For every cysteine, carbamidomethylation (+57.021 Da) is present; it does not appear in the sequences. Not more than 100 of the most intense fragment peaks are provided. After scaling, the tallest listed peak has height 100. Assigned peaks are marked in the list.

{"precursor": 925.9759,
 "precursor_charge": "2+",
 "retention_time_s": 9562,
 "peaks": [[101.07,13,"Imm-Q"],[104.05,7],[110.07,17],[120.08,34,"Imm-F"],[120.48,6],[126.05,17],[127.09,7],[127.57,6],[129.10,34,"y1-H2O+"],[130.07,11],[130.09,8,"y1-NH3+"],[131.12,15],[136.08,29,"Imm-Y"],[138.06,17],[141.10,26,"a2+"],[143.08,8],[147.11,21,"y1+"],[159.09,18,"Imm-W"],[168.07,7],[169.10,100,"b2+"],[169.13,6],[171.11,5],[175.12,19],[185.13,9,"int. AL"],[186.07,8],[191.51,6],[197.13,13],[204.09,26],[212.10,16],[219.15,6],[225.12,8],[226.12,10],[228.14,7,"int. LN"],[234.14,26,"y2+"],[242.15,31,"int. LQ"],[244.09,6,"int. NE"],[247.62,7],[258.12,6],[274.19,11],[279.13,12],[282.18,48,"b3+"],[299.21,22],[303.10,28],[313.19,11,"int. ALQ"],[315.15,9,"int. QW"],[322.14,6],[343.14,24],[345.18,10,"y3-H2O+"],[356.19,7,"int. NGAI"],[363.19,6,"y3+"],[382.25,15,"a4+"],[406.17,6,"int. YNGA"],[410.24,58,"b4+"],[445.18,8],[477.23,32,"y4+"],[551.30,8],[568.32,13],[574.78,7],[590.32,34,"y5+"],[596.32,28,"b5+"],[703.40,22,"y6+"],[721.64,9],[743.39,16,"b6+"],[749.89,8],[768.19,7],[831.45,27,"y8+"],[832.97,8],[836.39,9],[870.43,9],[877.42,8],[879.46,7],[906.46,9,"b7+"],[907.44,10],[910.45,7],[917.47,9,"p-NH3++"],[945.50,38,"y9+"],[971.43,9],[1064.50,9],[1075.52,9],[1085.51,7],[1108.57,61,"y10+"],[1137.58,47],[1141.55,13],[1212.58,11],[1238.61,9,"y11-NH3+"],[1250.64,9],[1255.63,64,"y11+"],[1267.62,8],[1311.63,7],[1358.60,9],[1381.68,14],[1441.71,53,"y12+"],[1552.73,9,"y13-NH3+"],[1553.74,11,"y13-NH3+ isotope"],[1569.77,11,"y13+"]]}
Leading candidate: PALQWFYNGAILNESK (prob. 0.99)
Modifications: none
Molecular formula: C87H127N21O24
Monoisotopic mass: 1849.9363 Da
Precursor mass error: +0.5 ppm
Share of listed intensity explained: 61%
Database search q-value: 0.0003
Source protein: BDNF/NT-3 growth factors receptor (NTRK2, Q16620)
Location: 313-328
Organism: Homo sapiens

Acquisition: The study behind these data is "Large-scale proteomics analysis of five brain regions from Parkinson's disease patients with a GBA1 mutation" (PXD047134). Sample origin: Homo sapiens. Conditions of this sample: material: brain tissue; clinical group: idiopathic Parkinson's disease. The proteins had been digested by trypsin. Acquired on Q Exactive HF with HCD.